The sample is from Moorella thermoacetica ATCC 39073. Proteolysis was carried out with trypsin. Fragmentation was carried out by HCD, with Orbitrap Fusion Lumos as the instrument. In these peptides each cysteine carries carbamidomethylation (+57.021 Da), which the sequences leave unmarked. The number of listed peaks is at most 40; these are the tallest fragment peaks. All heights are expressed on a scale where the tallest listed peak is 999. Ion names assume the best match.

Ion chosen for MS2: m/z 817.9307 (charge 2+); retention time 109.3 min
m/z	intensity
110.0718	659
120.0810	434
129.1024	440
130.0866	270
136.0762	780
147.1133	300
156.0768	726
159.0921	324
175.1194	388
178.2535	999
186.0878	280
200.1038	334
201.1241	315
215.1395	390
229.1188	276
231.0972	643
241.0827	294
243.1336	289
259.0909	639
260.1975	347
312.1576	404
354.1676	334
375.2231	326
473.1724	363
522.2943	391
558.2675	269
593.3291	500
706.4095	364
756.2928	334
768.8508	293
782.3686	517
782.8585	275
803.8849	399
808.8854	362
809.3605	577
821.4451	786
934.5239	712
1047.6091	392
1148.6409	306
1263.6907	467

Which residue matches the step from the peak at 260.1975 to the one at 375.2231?
Measured gap 115.0256 versus residue mass 115.0269: a match to aspartate (D).

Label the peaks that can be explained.
147.1133: y1 +K, 260.1975: y2 +L, 375.2231: y3 +D, 522.2943: y4 +F, 593.3291: y5 +A, 706.4095: y6 +I, 821.4451: y7 +D, 934.5239: y8 +L, 1047.6091: y9 +L, 1148.6409: y10 +T, 1263.6907: y11 +D, 259.0909: b2 +EE, 129.1024: y1-H2O, 130.0866: y1-NH3, 241.0827: b2-H2O, 354.1676: b3-H2O, 231.0972: a2, 201.1241: int ID-CO, 215.1395: int TL, 229.1188: int ID, 243.1336: int EI, 120.0810: immonium F

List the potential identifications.
EEIDTLLDIAFDLK
Conf.: 0.99

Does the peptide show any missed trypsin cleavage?
No missed sites.

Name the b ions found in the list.
b2.